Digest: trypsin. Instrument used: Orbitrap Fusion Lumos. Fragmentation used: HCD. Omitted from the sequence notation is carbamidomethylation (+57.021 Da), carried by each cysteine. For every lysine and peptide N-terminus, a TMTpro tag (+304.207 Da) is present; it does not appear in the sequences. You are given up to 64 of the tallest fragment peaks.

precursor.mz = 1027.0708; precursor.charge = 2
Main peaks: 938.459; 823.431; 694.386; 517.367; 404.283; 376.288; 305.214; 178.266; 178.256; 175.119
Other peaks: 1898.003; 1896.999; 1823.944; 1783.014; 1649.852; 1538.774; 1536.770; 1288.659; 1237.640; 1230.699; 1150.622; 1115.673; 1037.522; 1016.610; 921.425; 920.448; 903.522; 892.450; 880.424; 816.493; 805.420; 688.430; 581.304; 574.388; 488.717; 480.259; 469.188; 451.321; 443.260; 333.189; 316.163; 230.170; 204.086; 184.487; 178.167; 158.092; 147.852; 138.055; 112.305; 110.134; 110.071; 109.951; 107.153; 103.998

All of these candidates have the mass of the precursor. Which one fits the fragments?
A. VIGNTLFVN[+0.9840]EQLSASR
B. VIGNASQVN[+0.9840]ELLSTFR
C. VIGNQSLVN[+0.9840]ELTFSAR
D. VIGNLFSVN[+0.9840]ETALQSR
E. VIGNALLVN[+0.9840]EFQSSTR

Which one? C, VIGNQSLVN[+0.9840]ELTFSAR. Matched b and y fragment ions: 8 for A, 7 for B, 21 for C, 7 for D and 7 for E.

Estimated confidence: very high
Assigned peaks:
  175.12 y1
  333.19 y3
  480.26 y4
  581.30 y5
  694.39 y6
  823.43 y7
  938.46 y8
  1037.52 y9
  1150.62 y10
  1237.64 y11
  1536.77 y14
  1649.85 y15
  404.28 b1
  517.37 b2
  574.39 b3
  688.43 b4
  816.49 b5
  903.52 b6
  1016.61 b7
  1115.67 b8
  1230.70 b9
  158.09 y1-NH3
  316.16 y3-NH3
  805.42 y7-H2O
  920.45 y8-H2O
  921.43 y8-NH3
  376.29 a1
  305.21 intact tag